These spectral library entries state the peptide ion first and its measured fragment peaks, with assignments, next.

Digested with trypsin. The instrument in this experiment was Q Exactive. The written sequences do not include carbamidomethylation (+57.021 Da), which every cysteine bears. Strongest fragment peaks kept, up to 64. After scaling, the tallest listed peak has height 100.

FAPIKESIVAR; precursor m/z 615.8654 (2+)
86.097	100	imm L/I
101.071	10	?
120.081	39	imm F
129.102	39	?
130.078	17	?
133.070	25	?
136.076	31	?
143.118	11	?
147.112	11	?
157.107	13	y1-H2O
158.092	11	y1-NH3
159.088	9	?
169.110	18	?
171.113	9	?
173.094	14	?
173.111	11	?
175.119	45	y1
177.113	8	?
183.112	11	?
183.149	20	?
186.125	10	?
199.180	27	?
200.139	15	?
201.122	8	?
207.113	7	?
210.149	8	?
211.143	10	?
214.119	12	?
217.109	13	?
227.175	13	?
228.134	34	?
230.113	41	?
245.126	11	?
256.129	8	?
258.160	13	?
272.139	8	?
281.159	11	?
286.153	14	?
288.203	14	?
293.113	8	?
298.129	7	?
341.218	8	?
401.742	8	y7^2
485.283	26	?
528.289	11	?
545.339	18	y5
674.384	21	y6
689.373	10	?
773.453	13	?
776.404	16	?
788.389	23	?
800.386	14	?
802.478	26	y7
816.376	12	?
847.439	9	?
902.495	23	?
913.477	13	?
915.561	9	y8
929.460	8	?
1001.563	9	?
1002.492	10	?
1012.616	34	y9
1083.652	9	y10
1227.672	21	?
Est. probability: 0.99

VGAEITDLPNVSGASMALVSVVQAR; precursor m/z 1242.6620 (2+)
175.119	3	y1
201.087	2	internal-AE
212.103	2	internal-PN
228.134	2	b3
240.816	1	?
258.108	4	internal-GAE
296.197	1	?
312.155	2	internal-ITD-H2O
314.172	1	internal-AEI
330.166	2	internal-ITD
339.166	1	b4-H2O
341.145	2	?
357.177	6	b4
374.214	2	y3
425.239	4	?
426.198	1	?
429.234	1	?
440.211	2	internal-DLPN
442.264	2	?
452.249	1	b5-H2O
454.230	2	?
473.282	2	y4
504.318	1	?
537.228	1	?
539.283	2	?
553.300	2	b6-H2O
555.243	1	?
557.294	2	?
569.256	2	?
571.309	2	b6
587.269	3	?
621.335	2	?
622.317	2	?
640.329	2	?
650.313	3	?
651.335	2	?
659.384	10	y6
668.324	3	b7-H2O
672.355	1	?
686.336	9	b7
700.350	3	?
741.378	5	?
758.450	5	y7
771.425	2	a8
781.410	2	b8-H2O
799.422	5	b8
835.476	2	?
871.536	3	y8
928.452	2	?
939.514	4	?
942.573	4	y9
1073.611	3	y10
1160.646	7	y11
1231.680	2	y12
1288.703	12	y13
1307.673	5	?
1375.740	29	y14
1474.804	5	y15
1588.849	5	y16
1667.879	5	y17-H2O
1685.901	100	y17
1798.986	11	y18
1914.016	8	y19
2015.060	7	y20
Est. probability: 0.99

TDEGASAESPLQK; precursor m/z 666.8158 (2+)
101.067	26	?
102.055	15	imm E
129.059	89	?
129.102	22	y1-H2O
131.070	100	?
147.112	14	y1
149.081	87	?
157.081	19	?
167.091	16	?
169.083	12	?
171.076	24	?
173.092	22	?
175.119	46	?
176.035	13	?
185.084	14	?
187.087	33	?
189.087	25	a2
199.072	13	b2-H2O
201.123	69	?
203.084	14	?
205.107	36	?
217.082	60	b2
223.117	45	?
225.115	28	?
229.118	13	?
241.129	17	?
245.077	13	?
258.145	18	y2-NH3
279.144	21	?
289.187	41	?
297.154	21	?
302.099	19	internal-DEG
315.165	13	?
332.088	12	?
339.203	15	internal-PLQ
346.123	14	b3
350.098	14	?
359.028	24	?
371.191	13	?
485.308	54	y4
572.340	37	y5
592.270	26	?
614.363	72	?
685.361	12	?
701.383	26	y6
729.389	11	?
732.327	20	?
758.378	12	?
772.420	27	y7
787.404	11	?
796.323	11	?
803.365	17	?
812.319	31	?
845.413	15	?
859.452	58	y8
867.362	12	?
883.357	43	?
902.432	17	?
930.485	16	y9
945.511	14	?
982.430	15	?
987.510	25	y10
1104.494	23	?
1313.572	17	?
Est. probability: 0.99

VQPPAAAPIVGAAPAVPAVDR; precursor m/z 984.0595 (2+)
162.087	2	?
169.097	2	internal-PA
175.120	7	y1
185.165	1	?
195.113	2	internal-PP
228.135	5	b2
240.134	3	internal-PAA
266.150	6	internal-PPA
305.091	2	?
309.193	2	?
311.171	5	internal-PAAA
337.187	11	internal-PPAA
354.225	1	?
376.129	4	?
380.230	7	?
408.225	22	internal-PPAAA
411.188	1	?
421.209	2	?
447.165	4	?
447.257	2	?
448.219	3	?
507.295	2	?
519.258	2	?
540.279	2	y5-NH3
557.305	10	y5
564.314	2	b6
586.331	3	?
590.366	2	?
618.363	3	y13^2
635.352	5	b7
690.358	3	?
714.389	2	b8-H2O
717.429	4	?
777.390	7	?
824.462	13	y8
845.488	3	b9
863.490	1	?
890.473	2	?
895.500	6	y9
916.525	3	?
966.539	4	y10
1003.556	2	?
1023.559	16	y11
1122.629	9	y12
1163.588	2	?
1183.683	2	?
1198.657	3	?
1235.709	2	y13
1243.729	1	?
1292.628	2	?
1322.614	2	?
1327.697	4	?
1332.765	67	y14
1403.803	13	y15
1426.761	2	?
1450.696	5	?
1474.838	6	y16
1521.730	3	?
1545.876	3	y17
1565.872	2	?
1592.778	2	?
1642.929	11	y18
1739.981	100	y19
1951.049	1	?
Est. probability: 0.99

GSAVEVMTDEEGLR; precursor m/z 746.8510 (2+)
120.081	27	?
130.087	11	?
136.075	21	?
141.086	5	?
143.118	12	internal-AV-CO
153.066	7	?
157.097	12	?
158.094	6	y1-NH3
167.081	8	?
171.113	9	internal-AV
175.118	26	y1
185.092	11	?
187.073	6	internal-EG
198.087	49	b3-H2O
201.123	10	internal-VE-CO
216.098	21	b3
229.119	16	internal-VE
230.077	6	?
257.196	15	?
261.137	7	?
269.160	7	?
287.172	16	a4
293.212	9	?
297.156	6	b4-H2O
300.155	6	internal-AVE
303.100	8	?
309.181	34	?
315.166	11	b4
330.145	7	?
345.140	8	?
345.224	14	y3
348.155	10	?
353.218	6	?
360.122	16	?
369.196	9	?
405.209	9	?
408.189	6	?
416.215	6	a5
426.198	11	b5-H2O
444.209	11	b5
474.267	12	y4
523.253	10	?
603.310	31	y5
621.284	7	?
653.253	10	?
718.336	18	y6
743.365	14	?
768.352	7	?
769.354	14	?
819.385	54	y7
840.390	31	?
925.927	10	?
932.414	6	y8-H2O
939.459	16	?
950.424	100	y8
1045.499	22	?
1049.494	76	y9
1102.523	12	?
1160.525	15	y10-H2O
1166.557	6	?
1178.537	78	y10
1190.560	14	?
1277.601	8	y11
1287.609	12	?
Est. probability: 0.99

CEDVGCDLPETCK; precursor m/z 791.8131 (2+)
129.056	11	?
129.102	6	y1-H2O
131.070	17	?
133.043	18	a1
136.076	4	?
147.111	6	y1
149.081	15	?
165.070	4	?
171.076	5	?
175.119	5	?
187.104	7	?
197.128	5	?
199.065	18	?
205.107	6	?
214.139	13	?
223.117	8	?
227.051	6	?
227.102	4	internal-PE
244.075	4	?
245.065	4	?
262.085	29	a2
273.055	7	?
279.144	4	?
290.081	29	b2
307.143	16	y2
308.074	5	?
328.150	6	internal-PET
333.086	8	internal-GCD
354.166	5	?
371.192	4	?
379.110	4	?
387.096	11	b3-H2O
388.079	5	?
405.107	88	b3
408.191	27	y3
476.181	14	a4
488.181	6	internal-PETC
504.176	7	b4
506.193	3	?
537.234	5	y4
565.276	4	?
598.265	4	?
616.275	11	y5-H2O
634.286	100	y5
662.322	5	?
666.324	7	?
747.370	27	y6
795.366	7	?
862.397	13	y7
887.447	8	?
890.432	12	?
923.426	9	?
1003.515	7	?
1022.428	13	y8
1074.554	6	?
1079.450	61	y9
1086.491	5	?
1143.510	13	?
1178.519	11	y10
1203.597	4	?
1214.548	11	?
1293.546	17	y11
1343.591	12	?
1566.723	7	?
Est. probability: 0.99